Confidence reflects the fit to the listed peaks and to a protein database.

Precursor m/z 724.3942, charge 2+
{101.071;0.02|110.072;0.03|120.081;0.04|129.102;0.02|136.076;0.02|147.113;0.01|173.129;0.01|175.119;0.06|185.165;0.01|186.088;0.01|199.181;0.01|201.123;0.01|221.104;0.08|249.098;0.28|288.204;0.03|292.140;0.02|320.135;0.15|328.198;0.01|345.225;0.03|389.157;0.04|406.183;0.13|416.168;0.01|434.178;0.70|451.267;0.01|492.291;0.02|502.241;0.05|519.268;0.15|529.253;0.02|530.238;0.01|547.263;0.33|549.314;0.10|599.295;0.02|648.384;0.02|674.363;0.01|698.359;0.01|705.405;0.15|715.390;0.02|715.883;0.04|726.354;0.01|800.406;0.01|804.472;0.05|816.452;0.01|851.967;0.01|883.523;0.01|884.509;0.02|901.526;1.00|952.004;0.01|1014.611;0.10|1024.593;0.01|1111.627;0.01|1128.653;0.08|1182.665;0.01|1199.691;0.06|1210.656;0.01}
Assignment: (-17.03)-QHANLPVGVGFGIR, very strong, 99%
Modified residues: cyclisation to pyroglutamate on the N-terminus
Molecular formula: C66H102N20O17
Calculated mass: 1446.7732 Da
Protein: Tryptophan synthase alpha chain (trpA, Q0K8H7)
Measured neutral mass: 1446.774 Da
Annotation: 101.071 (imm Q) | 110.072 (imm H) | 120.081 (imm F) | 175.119 (y1) | 186.088 (internal AN) | 221.104 (a2) | 249.098 (b2) | 288.204 (y2) | 292.140 (a3) | 320.135 (b3) | 328.198 (y3-NH3) | 345.225 (y3) | 406.183 (a4) | 416.168 (b4-H2O) | 434.178 (b4) | 451.267 (y9^2) | 492.291 (y4) | 519.268 (a5) | 529.253 (b5-H2O) | 530.238 (b5-NH3) | 547.263 (b5) | 549.314 (y5) | 648.384 (y6) | 705.405 (y7) | 715.390 (precursor-H2O^2) | 715.883 (precursor-NH3^2) | 726.354 (b7-NH3) | 800.406 (b8) | 804.472 (y8) | 901.526 (y9) | 1014.611 (y10) | 1111.627 (y11-NH3) | 1128.653 (y11) | 1182.665 (y12-NH3) | 1199.691 (y12)

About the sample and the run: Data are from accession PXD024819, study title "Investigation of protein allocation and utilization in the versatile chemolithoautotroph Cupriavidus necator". Sample source (organism): Cupriavidus necator H16. Sample details: strain: H16 (DSM 428); genome: GCA_000009285.2; material: whole cells; setting: chemostat steady state; medium: minimal medium, ammonium limitation (fructose carbon source); dilution rate: 0.20 per hour. Digestion protease: trypsin. The spectra come from Q Exactive HF, and fragmentation was by HCD.